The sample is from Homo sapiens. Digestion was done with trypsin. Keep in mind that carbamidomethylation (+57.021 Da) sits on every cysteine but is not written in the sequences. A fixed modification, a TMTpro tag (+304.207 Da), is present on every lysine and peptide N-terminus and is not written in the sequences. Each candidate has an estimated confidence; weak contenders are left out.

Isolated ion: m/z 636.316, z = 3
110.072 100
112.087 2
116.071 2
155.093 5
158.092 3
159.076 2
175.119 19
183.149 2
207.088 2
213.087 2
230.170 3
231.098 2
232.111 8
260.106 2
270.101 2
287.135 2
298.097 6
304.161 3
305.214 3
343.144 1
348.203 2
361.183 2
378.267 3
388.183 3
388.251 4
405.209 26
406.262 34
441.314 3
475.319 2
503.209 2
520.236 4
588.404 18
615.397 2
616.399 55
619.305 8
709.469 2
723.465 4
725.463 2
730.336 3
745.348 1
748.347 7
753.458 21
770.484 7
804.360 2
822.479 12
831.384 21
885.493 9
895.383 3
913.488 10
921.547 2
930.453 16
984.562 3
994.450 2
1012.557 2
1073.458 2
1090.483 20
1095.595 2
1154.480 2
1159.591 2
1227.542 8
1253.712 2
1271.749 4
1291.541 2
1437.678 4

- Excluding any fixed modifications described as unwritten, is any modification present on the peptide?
  Yes, it carries oxidation on M7.

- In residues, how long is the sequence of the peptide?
  Number of residues: 13.

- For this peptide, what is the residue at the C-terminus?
  Arginine (R).

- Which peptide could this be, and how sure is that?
  TPLHCVM(+15.99)EVDTER (0.99)

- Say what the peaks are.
  m/z 110.072: immonium H
m/z 112.087: immonium R-NH3
m/z 158.092: y1-NH3
m/z 175.119: y1
m/z 213.087: int. TE-H2O
m/z 231.098: int. TE
m/z 232.111: int. CV-CO
m/z 260.106: int. CV
m/z 270.101: int. HC-CO
m/z 287.135: y2-NH3
m/z 298.097: int. HC
m/z 304.161: y2
m/z 305.214: tag ion
m/z 348.203: int. PLH
m/z 378.267: a1
m/z 388.183: y3-NH3
m/z 405.209: y3
m/z 406.262: b1
m/z 475.319: a2
m/z 503.209: y4-NH3
m/z 520.236: y4
m/z 588.404: a3
m/z 616.399: b3
m/z 619.305: y5
m/z 725.463: a4
m/z 730.336: y6-H2O
m/z 748.347: y6
m/z 753.458: b4
m/z 831.384: y7-CH4SO
m/z 885.493: a5
m/z 895.383: y7
m/z 913.488: b5
m/z 930.453: y8-CH4SO
m/z 984.562: a6
m/z 994.450: y8
m/z 1012.557: b6
m/z 1090.483: y9-CH4SO
m/z 1095.595: b7-CH4SO
m/z 1154.480: y9
m/z 1159.591: b7
m/z 1227.542: y10-CH4SO
m/z 1291.541: y10
m/z 1437.678: y12-CH4SO

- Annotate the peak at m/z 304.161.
  m/z 304.161: y2, the last 2 residues (ER), charge 1+.